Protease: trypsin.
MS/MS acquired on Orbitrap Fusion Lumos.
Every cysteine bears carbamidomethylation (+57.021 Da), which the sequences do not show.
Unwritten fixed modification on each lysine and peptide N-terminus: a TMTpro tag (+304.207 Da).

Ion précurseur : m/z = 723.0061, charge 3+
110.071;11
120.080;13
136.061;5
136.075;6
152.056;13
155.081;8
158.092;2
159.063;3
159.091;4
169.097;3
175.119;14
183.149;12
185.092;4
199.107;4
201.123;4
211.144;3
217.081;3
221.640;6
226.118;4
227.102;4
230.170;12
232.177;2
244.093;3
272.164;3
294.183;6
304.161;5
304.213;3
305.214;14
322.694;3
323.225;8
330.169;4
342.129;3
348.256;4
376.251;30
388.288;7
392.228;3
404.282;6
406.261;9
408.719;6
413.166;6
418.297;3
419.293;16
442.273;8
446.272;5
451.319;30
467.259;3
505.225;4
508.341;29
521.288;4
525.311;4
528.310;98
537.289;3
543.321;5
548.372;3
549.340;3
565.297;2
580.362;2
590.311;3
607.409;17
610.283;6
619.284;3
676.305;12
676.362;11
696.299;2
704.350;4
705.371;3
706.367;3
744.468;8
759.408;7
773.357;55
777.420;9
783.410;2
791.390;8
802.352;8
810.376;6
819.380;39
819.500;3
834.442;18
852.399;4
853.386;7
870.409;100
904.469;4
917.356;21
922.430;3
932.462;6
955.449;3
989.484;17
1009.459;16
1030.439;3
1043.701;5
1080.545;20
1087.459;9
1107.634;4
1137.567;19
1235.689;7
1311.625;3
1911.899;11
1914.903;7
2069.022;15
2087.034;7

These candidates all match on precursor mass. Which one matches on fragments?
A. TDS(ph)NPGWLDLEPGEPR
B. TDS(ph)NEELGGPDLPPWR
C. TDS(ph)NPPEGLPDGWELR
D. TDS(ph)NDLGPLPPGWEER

Choice D (TDS(ph)NDLGPLPPGWEER). Looking at matched b and y ions, we get 3 for A, 4 for B, 3 for C and 13 for D.

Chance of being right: 99%
Fragment matches:
- y1, 175.119
- y2, 304.161
- y4, 619.284
- y5, 676.305
- y6, 773.357
- y7, 870.409
- y9, 1080.545
- y10, 1137.567
- b1, 406.261
- b2, 521.288
- b5, 917.356
- b6, 1030.439
- b7, 1087.459
- y1-NH3, 158.092
- y7-H2O, 852.399
- y7-NH3, 853.386
- b3-H3PO4, 590.311
- b4-H3PO4, 704.350
- b5-H3PO4, 819.380
- b6-H3PO4, 932.462
- b7-H3PO4, 989.484
- int PPGWEE, 696.299
- Imm-W, 159.091
- cleaved tag, 305.214